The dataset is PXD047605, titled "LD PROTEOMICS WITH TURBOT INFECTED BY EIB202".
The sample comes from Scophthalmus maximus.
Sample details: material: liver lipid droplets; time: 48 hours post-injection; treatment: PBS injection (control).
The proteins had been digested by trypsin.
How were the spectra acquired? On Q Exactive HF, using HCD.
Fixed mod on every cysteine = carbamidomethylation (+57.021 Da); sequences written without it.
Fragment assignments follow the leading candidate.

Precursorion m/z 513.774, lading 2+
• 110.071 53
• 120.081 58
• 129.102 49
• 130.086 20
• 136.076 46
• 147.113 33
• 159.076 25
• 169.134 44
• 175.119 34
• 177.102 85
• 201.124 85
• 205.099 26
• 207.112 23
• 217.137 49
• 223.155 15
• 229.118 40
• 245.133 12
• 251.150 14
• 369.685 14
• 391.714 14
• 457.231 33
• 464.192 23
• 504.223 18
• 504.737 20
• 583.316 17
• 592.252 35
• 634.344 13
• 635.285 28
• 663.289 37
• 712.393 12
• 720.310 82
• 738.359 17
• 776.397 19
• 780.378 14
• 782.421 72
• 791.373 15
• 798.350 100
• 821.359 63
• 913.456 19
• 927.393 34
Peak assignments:
imm(H): 110.07
y1-18: 129.10
y1-17: 130.09
y1: 147.11
a2: 217.14
b2: 245.13
y7^2+: 391.71
y8^2+: 457.23
y5: 583.32
y7: 782.42
y8: 913.46
Suggested sequence: LMAQHEGIK
ID confidence: very high
Other possibilities: nothing close
Monoisotopic mass: 1025.5328 Da | Matched intensity: 26% | Backbone bonds with an ion: 4 of 8 | Observed mass: 1025.533 Da | Order not fixed by the main ion series: A3-Q4, H5-I8